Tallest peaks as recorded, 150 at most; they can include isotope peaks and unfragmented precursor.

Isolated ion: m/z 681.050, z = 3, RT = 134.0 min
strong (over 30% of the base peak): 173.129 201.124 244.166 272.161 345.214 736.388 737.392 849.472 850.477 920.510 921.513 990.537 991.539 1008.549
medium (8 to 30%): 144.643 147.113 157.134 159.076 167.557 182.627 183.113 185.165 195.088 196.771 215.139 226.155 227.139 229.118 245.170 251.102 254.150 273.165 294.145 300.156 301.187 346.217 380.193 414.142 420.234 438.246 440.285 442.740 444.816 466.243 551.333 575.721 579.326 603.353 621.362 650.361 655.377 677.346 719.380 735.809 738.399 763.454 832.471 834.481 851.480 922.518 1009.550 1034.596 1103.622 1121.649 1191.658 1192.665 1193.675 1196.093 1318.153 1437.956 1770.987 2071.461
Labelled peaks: 147.113 y1 +K | 244.166 y2 +P | 345.214 y3 +T | 621.362 y5 +YL | 736.388 y6 +D | 849.472 y7 +L | 920.510 y8 +A | 1191.658 y11 +ASL | 159.076 b2 +SA | 272.161 b3 +L | 737.392 b8 | 850.477 b9 +I | 921.513 b10 +A | 1008.549 b11 +S | 1192.665 b13 +LA | 226.155 y2-H2O | 227.139 y2-NH3 | 440.285 y4-H2O | 603.353 y5-H2O | 254.150 b3-H2O | 719.380 b8-H2O | 832.471 b9-H2O | 990.537 b11-H2O | 1103.622 b12-H2O | 173.129 internal-SL-CO | 183.113 internal-SL-H2O | 195.088 internal-HG | 201.124 internal-SL | 215.139 internal-LT | 229.118 internal-LD | 300.156 internal-ALD | 245.170 y2 isotope | 273.165 b3 isotope | 346.217 y3 isotope | 738.399 b8 isotope | 851.480 b9 isotope | 922.518 b10 isotope | 991.539 b11-H2O isotope | 1009.550 b11 isotope | 1193.675 b13 isotope
Leading candidate: SALLASHGIASLALDYLTPK (secure, 99%)
Modifications: none
Explained intensity: 76%
Bond coverage: 13 of 19
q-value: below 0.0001
Protein: Acyl-coenzyme A thioesterase 4 (LOC127353894, A0A8C4ESF6)
Location: 185-204
Species: Dicentrarchus labrax
Neutral mass: 2040.128 Da
Stretches of unproven order: S1-A2, L4-G8, Y16-L17

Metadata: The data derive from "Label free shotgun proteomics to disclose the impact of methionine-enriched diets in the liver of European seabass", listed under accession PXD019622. This one is from Dicentrarchus labrax. Sample details: material: liver; time: 85 days of feeding. Digestion of the proteins employed trypsin. Mass spectrometer used: Q Exactive.